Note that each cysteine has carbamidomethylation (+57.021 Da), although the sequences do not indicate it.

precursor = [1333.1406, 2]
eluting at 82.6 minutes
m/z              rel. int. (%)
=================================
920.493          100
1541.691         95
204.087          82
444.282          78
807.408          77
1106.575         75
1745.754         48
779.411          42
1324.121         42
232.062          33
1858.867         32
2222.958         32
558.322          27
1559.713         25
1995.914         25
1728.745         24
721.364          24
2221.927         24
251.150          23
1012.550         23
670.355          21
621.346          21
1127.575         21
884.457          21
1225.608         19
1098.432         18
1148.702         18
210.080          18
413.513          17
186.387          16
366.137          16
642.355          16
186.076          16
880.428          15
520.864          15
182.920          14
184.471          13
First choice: no peptide assigned
Measured neutral mass: 2664.267 Da

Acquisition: The sample was sourced from Mus musculus. Proteins were cut into peptides with trypsin. Instrument = Q Exactive HF; fragmentation = HCD.